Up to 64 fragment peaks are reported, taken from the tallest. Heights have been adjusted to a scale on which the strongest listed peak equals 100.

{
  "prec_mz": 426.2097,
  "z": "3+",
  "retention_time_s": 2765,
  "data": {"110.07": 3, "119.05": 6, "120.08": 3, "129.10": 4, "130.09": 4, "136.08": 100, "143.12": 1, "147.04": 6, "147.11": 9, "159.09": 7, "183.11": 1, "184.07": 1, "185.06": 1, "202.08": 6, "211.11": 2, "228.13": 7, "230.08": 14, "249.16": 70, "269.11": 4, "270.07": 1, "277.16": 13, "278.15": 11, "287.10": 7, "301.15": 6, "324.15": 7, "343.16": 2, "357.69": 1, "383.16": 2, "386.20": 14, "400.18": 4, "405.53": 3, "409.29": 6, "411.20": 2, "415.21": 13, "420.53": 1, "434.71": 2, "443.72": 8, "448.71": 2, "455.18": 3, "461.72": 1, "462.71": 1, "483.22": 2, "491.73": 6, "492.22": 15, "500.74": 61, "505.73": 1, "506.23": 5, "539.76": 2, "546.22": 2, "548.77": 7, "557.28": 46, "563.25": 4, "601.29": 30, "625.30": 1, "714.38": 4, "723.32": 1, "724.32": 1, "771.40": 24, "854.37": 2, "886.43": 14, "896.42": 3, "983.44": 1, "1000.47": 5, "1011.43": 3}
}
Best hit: YLNDGLWHMK
Estimated confidence: high
Competing matches: n/a
PTMs: none; Chemical formula: C59H85N15O15S; Theoretical neutral mass: 1275.6070 Da; Precursor mass error: +0.2 ppm; Matched intensity: 90%; Measured neutral mass: 1275.607 Da; Order not shown by the fragments: none
Ions assigned:
- y(1), 147.11
- y(2), 278.15
- y(3), 415.21
- y(4), 601.29
- y(4)²⁺, 301.15
- y(5), 714.38
- y(5)²⁺, 357.69
- y(6), 771.40
- y(6)²⁺, 386.20
- y(7), 886.43
- y(7)²⁺, 443.72
- y(8), 1000.47
- y(8)²⁺, 500.74
- y(9)²⁺, 557.28
- b(2), 277.16
- b(4), 506.23
- b(5), 563.25
- y(1)-H2O, 129.10
- y(1)-NH3, 130.09
- y(7)-H2O²⁺, 434.71
- y(8)-NH3, 983.44
- y(8)-NH3²⁺, 492.22
- y(9)-NH3²⁺, 548.77
- b(5)-NH3, 546.22
- a(2), 249.16
- precursor-NH3³⁺, 420.53
- internal ND-CO, 202.08
- internal LN, 228.13
- internal ND, 230.08
- internal HM, 269.11
- internal NDG, 287.10
- internal WH, 324.15
- internal LND, 343.16
- internal LNDG, 400.18
- internal WHM, 455.18
- imm(H), 110.07
- imm(Y), 136.08
- imm(W), 159.09

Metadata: The material is from Homo sapiens. The peptide ions were fragmented by HCD.